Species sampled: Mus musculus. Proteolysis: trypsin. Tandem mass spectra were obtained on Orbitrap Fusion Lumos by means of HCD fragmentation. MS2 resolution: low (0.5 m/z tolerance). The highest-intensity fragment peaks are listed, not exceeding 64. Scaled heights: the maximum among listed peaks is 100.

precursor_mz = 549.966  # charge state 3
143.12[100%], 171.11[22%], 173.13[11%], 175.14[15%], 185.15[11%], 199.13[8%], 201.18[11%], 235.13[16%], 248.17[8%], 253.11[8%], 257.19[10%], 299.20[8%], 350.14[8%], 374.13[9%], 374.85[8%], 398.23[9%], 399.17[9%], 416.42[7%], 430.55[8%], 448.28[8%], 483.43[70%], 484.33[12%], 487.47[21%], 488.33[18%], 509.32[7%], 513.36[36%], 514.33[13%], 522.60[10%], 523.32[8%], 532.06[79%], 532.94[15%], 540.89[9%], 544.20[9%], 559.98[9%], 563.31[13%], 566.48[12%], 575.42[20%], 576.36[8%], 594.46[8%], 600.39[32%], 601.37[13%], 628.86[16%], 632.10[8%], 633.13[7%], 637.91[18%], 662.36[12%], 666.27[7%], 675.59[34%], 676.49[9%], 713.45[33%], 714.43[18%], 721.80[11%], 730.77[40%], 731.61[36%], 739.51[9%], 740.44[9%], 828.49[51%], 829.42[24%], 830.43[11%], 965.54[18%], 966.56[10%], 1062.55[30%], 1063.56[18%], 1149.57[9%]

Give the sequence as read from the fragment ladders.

Converting the precursor at m/z 549.966 (3+) to neutral mass gives 1646.876 Da.

y ladder as read from the C-terminus, with water plus a proton (19.018) as the base:
y1 175.14: +156.12 = R
y3 416.42: +241.28 = perhaps K/Q + L/I (order unknown)
y4 513.36: +96.94 = P
y5 600.39: +87.03 = S
y6 713.45: +113.06 = L/I
y7 828.49: +115.04 = D
y8 965.54: +137.05 = H
y9 1062.55: +97.01 = P
y10 1149.57: +87.02 = S
Taking the last y ion from MH+ leaves 498.31 = a gap that this step does not resolve

From the N-terminus, the b series, with one proton (1.007) as its origin:
b2 171.11: +170.10 = perhaps A + V, or G + L/I (order unknown)
b3 299.20: +128.09 = K/Q

b 299.20 plus y 1149.57 differs from the neutral mass plus two protons by 200.12 = perhaps A + E, or C + P, or L/I + S, or T + V (order unknown)

What the steps support is (170.10 Da)(K/Q)(200.12 Da)SPHDLSP(241.28 Da)R; they leave the rest open. L stands for leucine or isoleucine, which have the same mass.

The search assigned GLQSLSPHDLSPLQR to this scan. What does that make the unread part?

- GL: calculated 170.106, observed 170.10
- SL: calculated 200.116, observed 200.12
- LQ: calculated 241.143, observed 241.28
Peptide mass: 1646.874 Da (calculated).

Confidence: 99%
Ions assigned: 143.12 a2, 171.11 b2, 175.14 y1, 257.19 y4^2, 299.20 b3, 398.23 y3-18, 416.42 y3, 483.43 y8^2, 513.36 y4, 514.33 y4 iso1, 532.06 y9^2, 544.20 precursor-18^3, 566.48 y10-18^2, 575.42 y10^2, 600.39 y5, 601.37 y5 iso1, 632.10 y11^2, 675.59 y12^2, 713.45 y6, 714.43 y6 iso1, 739.51 y13^2, 828.49 y7, 829.42 y7 iso1, 965.54 y8, 966.56 y8 iso1, 1062.55 y9, 1063.56 y9 iso1, 1149.57 y10